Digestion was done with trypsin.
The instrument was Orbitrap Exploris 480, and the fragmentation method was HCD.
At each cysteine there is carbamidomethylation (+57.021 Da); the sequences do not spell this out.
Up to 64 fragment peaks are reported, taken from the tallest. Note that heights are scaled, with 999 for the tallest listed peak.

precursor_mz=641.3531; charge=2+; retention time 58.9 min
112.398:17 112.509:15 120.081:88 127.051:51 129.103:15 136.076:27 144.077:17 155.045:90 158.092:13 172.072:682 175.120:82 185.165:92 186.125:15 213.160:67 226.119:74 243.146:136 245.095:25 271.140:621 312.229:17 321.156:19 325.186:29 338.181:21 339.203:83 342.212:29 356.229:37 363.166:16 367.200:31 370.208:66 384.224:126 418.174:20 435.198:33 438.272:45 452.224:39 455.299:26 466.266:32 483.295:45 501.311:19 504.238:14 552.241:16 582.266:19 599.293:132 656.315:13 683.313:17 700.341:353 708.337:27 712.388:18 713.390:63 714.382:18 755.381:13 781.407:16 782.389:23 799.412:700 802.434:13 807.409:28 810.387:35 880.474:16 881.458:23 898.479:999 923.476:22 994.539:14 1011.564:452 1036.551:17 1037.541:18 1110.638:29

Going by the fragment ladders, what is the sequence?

Since the precursor at m/z 641.3531 has charge 2+, its neutral mass is 1280.692 Da.

Here is the y series, read from the C-terminus and starting from water plus a proton (19.018):
y1 175.120: +156.102 = R
y2 338.181: +163.061 = Y
y3 452.224: +114.043 = N
y4 599.293: +147.069 = F
y5 700.341: +101.048 = T
y6 799.412: +99.071 = V
y7 898.479: +99.067 = V
y8 1011.564: +113.085 = L/I
y9 1110.638: +99.074 = V
From the final y ion to the full peptide (MH+): 171.06 = maybe G + N; order not shown

b series read N-terminus first; origin at a proton (1.007):
b2 172.072: +171.065 = maybe G + N; order not shown
b3 271.140: +99.068 = V
b4 384.224: +113.084 = L/I
b5 483.295: +99.071 = V

Putting the steps together: [171.065]VLVVTFNYR. This is not a full sequence. Read L as L or I.

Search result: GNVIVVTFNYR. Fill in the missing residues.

171.065: GN, 171.064 by calculation
The peptide's calculated mass is 1280.688 Da.

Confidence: 99%
Peaks accounted for: 898.479 is y_7+ | 799.412 is y_6+ | 172.072 is b_2+ | 271.140 is b_3+ | 1011.564 is y_8+ | 700.341 is y_5+ | 243.146 is a_3+ | 599.293 is y_4+ | 384.224 is b_4+ | 185.165 is int VI-CO | 155.045 is b_2-NH3+ | 120.081 is immonium F | 175.120 is y_1+ | 213.160 is int VI | 483.295 is b_5+ | 452.224 is y_3+ | 356.229 is a_4+ | 435.198 is y_3-NH3+ | 466.266 is b_5-NH3+ | 367.200 is b_4-NH3+ | 1110.638 is y_9+ | 136.076 is immonium Y | 455.299 is a_5+ | 782.389 is y_6-NH3+ | 881.458 is y_7-NH3+ | 338.181 is y_2+ | 321.156 is y_2-NH3+ | 582.266 is y_4-NH3+ | 312.229 is int VIV | 683.313 is y_5-NH3+ | 144.077 is a_2+ | 363.166 is int TFN | 880.474 is y_7-H2O+ | 781.407 is y_6-H2O+ | 994.539 is y_8-NH3+ | 158.092 is y_1-NH3+